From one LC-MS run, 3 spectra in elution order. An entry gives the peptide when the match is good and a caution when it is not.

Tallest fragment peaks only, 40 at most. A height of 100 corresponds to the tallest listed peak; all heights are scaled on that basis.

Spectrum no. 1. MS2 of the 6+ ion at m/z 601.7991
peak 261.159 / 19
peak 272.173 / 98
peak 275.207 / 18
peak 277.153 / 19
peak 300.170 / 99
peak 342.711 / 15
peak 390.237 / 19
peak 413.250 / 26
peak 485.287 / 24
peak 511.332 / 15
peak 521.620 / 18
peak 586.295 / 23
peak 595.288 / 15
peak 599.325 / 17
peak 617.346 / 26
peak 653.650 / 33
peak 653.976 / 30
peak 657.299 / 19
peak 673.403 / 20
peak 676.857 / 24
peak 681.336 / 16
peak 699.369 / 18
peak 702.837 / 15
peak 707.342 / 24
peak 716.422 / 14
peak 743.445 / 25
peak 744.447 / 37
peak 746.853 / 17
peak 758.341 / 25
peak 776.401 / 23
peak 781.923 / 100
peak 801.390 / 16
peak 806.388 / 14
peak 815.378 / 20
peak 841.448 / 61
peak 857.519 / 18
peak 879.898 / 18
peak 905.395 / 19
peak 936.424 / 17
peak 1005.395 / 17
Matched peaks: 261.16 = internal LF, 272.17 = a2, 275.21 = y2, 300.17 = b2, 413.25 = b3, 511.33 = y4, 599.33 = b5-H2O, 617.35 = b5, 653.65 = y16+++, 681.34 = y11++, 746.85 = y12++, 806.39 = y13-H2O++, 815.38 = y13++, 841.45 = y7, 879.90 = y14++
Shortlist:
  LWLFGYDEQRQPLTVEHMYEDISQDHVKK picked at isotope +1 (90%)

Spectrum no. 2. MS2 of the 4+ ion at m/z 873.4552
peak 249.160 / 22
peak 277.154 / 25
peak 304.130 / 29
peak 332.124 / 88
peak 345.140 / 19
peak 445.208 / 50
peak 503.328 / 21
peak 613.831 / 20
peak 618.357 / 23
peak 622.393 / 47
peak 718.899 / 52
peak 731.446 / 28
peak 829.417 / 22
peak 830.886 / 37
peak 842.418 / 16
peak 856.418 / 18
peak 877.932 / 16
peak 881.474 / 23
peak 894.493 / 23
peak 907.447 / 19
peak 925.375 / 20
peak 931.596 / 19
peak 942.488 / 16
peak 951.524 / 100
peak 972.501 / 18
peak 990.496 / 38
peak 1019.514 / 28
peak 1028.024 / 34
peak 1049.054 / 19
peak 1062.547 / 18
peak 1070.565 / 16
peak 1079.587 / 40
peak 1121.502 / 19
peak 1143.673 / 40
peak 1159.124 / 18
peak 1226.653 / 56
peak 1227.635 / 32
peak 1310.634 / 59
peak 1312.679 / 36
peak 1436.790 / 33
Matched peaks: 249.16 = internal YI-CO, 277.15 = internal YI, 304.13 = a2, 332.12 = b2, 445.21 = b3, 503.33 = y4, 613.83 = y10++, 618.36 = y5, 718.90 = y12++, 731.45 = y6, 951.52 = y8, 1019.51 = b17-NH3++, 1028.02 = b17++, 1062.55 = y9-NH3, 1079.59 = y9, 1226.65 = y10, 1436.79 = y12
Shortlist:
  W(ox)ELLQQM(ox)NVGTRPINLEPIFQGYIDSLKR (40%)

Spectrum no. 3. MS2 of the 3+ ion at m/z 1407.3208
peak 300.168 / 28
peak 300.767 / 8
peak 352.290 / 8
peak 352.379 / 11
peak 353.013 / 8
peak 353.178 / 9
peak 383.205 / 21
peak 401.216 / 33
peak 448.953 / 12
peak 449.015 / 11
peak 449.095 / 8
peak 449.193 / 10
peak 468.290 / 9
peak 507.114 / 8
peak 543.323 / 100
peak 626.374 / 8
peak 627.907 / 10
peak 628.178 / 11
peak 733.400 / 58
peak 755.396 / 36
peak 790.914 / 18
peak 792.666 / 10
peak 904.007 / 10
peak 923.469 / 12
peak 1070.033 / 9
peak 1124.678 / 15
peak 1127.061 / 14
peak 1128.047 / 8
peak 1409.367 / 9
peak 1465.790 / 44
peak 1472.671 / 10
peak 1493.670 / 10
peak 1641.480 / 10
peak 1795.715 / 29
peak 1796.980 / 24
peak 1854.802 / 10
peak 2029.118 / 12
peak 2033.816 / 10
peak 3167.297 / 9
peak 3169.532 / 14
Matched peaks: 300.17 = b2, 383.21 = b3-H2O, 401.22 = b3, 543.32 = y5, 733.40 = y13++, 755.40 = y7, 790.91 = y14++, 904.01 = y16++, 1124.68 = y10, 1127.06 = y20++, 1465.79 = y13
Shortlist:
  LWTLSANDM(ox)EDDSMDLIDSDELLDPEDLKKPDPASLR picked at isotope +1 (45%)
  LWTLSANDMEDDSM(ox)DLIDSDELLDPEDLKKPDPASLR picked at isotope +1 (30%)
  LWTLSAN(deam)DM(ox)EDDSMDLIDSDELLDPEDLKKPDPASLR (15%)

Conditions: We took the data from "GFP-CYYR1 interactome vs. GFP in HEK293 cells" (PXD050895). The sample material stems from Homo sapiens. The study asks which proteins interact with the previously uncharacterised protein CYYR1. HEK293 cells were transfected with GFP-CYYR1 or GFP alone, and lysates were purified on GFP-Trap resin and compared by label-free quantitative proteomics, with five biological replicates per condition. Experimental condition: strain: HEK293; material: cell lysate; extract: GFP-Trap affinity pull-down. Digested with trypsin. Instrument: Q Exactive HF-X; fragmentation: HCD.